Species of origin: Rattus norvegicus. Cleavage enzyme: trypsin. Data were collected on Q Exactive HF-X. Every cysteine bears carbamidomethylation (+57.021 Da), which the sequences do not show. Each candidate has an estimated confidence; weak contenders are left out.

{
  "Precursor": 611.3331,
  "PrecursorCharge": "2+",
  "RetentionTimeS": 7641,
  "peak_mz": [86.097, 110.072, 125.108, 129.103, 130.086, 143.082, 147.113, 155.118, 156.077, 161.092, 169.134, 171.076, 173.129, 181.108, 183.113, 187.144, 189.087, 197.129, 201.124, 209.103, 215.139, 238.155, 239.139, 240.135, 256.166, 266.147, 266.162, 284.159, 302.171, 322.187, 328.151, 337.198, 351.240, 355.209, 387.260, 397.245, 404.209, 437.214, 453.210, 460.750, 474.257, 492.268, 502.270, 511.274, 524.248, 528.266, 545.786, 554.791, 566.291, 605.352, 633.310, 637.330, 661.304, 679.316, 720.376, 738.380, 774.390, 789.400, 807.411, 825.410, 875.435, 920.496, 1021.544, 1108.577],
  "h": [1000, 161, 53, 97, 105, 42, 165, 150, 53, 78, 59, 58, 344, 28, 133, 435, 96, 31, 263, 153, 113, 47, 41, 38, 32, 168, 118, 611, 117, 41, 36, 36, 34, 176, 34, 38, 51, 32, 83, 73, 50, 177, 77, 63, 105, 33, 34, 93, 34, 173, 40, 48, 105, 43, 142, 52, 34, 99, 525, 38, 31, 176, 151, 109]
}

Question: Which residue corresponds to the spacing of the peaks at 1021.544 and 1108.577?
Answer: The step is 87.033; serine (S) has residue mass 87.032 and matches it.

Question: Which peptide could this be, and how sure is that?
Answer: LSTLSDLHAHK (confidence 0.99)

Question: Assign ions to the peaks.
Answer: {"imm. L/I": 86.097, "b(3)-H2O+": 284.159, "y(7)+": 807.411, "internal TL-CO": 187.144, "a(2)+": 173.129, "b(2)+": 201.124, "y(4)+": 492.268, "y(8)+": 920.496, "y(3)+": 355.209, "y(5)+": 605.352, "y(1)+": 147.113, "imm. H": 110.072, "internal HA": 209.103, "y(9)+": 1021.544, "y(6)+": 720.376, "b(2)-H2O+": 183.113, "y(2)-H2O+": 266.162, "b(3)+": 302.171, "internal TL": 215.139, "y(10)+": 1108.577, "y(1)-NH3+": 130.086, "y(7)-H2O+": 789.400, "y(1)-H2O+": 129.103, "internal ST": 189.087, "y(10)++": 554.791, "internal SDLH": 453.210, "internal ST-CO": 161.092, "y(9)-H2O++": 502.270, "y(8)++": 460.750, "y(9)++": 511.274, "internal ST-H2O": 171.076, "y(7)++": 404.209, "y(4)-H2O+": 474.257, "internal LHA": 322.187, "b(4)-H2O+": 397.245, "y(3)-H2O+": 337.198, "y(10)-H2O++": 545.786, "internal DLHA": 437.214, "internal TL-H2O": 197.129, "internal HA-CO": 181.108}

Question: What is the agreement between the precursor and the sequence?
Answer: Taking 611.3329 as the calculated m/z, the error equals +0.3 ppm.

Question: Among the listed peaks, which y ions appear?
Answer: y1, y3, y4, y5, y6, y7, y8, y9 and y10.

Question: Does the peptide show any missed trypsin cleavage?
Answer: Missed cleavages: none.

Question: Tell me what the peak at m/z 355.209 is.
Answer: The peak at m/z 355.209 is the ion y(3)+, which here means the last 3 residues (AHK), charge 1+.